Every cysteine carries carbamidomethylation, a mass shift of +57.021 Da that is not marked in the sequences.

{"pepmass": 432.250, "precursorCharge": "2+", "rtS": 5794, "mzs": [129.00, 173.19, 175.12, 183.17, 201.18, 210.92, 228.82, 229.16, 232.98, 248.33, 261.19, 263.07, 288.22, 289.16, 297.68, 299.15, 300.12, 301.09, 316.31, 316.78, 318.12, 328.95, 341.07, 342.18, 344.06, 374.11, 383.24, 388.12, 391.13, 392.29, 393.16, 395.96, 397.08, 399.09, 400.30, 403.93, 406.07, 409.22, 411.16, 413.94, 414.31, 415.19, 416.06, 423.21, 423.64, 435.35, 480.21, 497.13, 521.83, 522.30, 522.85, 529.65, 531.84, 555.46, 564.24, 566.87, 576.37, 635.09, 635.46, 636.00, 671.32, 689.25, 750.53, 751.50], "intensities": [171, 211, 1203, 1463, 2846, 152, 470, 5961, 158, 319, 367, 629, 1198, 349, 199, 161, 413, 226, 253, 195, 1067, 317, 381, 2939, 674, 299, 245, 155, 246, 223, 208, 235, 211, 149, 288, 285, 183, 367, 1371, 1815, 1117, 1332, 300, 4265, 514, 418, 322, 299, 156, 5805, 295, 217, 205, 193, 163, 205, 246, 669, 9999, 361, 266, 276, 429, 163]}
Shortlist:
1. LDLSFIR - 90%
2. LDLSFLR - 10%
Mass alone cannot separate the I and L versions.
Formula: C40H66N10O11
Matched intensity: 66%
Bonds covered: 5 of 6
Precursor neutral mass: 862.485 Da
Residues whose order the peaks leave open: L1-D2
Identified fragments under the best match:
175.12,y1
201.18,a2
229.16,b2
288.22,y2
318.12,y5^2+
342.18,b3
411.16,b4-18
423.21,prec-18^2+
435.35,y3
522.30,y4
576.37,b5
635.46,y5
671.32,b6-18

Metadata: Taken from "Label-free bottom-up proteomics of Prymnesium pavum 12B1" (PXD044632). This sample is of Prymnesium parvum origin. Recorded for this sample: strain: 12B1; material: lyophilized cell pellet; extract: tryptic peptides (urea/SDS lysate). Digested with trypsin. Recorded with CID fragmentation (instrument: Orbitrap Fusion). MS2 resolution: low (0.5 m/z tolerance).